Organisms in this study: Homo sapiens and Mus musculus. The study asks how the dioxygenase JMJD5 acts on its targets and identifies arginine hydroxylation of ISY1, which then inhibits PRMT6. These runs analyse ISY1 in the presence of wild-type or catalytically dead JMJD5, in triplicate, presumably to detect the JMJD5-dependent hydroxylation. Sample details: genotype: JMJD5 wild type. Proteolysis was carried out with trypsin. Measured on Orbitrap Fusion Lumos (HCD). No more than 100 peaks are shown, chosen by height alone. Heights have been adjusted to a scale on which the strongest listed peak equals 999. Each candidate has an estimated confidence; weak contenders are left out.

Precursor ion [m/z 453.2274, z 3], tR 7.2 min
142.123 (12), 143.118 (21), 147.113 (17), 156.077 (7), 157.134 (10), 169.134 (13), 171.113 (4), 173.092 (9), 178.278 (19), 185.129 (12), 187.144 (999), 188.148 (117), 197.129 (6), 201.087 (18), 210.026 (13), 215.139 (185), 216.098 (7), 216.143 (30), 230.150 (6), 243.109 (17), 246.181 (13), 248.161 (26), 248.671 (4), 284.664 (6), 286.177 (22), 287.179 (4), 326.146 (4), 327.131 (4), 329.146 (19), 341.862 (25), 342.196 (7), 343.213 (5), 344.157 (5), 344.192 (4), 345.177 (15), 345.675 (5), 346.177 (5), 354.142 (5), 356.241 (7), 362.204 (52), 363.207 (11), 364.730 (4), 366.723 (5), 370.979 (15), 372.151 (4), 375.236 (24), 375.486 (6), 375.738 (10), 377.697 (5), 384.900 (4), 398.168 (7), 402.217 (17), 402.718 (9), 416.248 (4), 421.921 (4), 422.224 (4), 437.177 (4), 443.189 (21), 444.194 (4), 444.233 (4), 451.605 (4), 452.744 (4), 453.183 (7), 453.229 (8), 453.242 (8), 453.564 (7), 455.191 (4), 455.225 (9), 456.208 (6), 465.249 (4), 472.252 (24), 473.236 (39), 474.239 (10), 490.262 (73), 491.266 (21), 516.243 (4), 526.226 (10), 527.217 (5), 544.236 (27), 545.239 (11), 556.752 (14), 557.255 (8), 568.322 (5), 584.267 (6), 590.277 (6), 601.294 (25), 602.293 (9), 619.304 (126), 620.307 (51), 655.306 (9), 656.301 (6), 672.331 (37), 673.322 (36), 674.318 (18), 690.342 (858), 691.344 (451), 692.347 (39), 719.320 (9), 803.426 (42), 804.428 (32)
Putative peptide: RKAPDADDQDVK - fairly high, 90%
PTMs: none | Molecular formula: C55H92N18O22 | Intensity explained: 3% | Bond coverage: 7 of 11 | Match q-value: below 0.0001 | Taxon: Homo sapiens | Order not fixed by the main ion series: K2-A3, P4-D5, D8-D10
Peak assignments:
mz,ion
147.113,y1 +K
246.181,y2 +V
719.320,y6
601.294,y11^2
356.241,b3 +RKA
568.322,b5 +PD
284.664,b5^2
377.697,b7^2 +AD
556.752,b10^2 +DQD
453.229,precursor^3
453.564,precursor^3 M+1
557.255,b10^2 M+1
Probable second peptide in the scan: TLAEQNTK (2+), giving b2 215.139, y2 248.161, b3 286.177, y3 362.204, y4 490.262, y5 619.304, y6 690.342, y7 803.426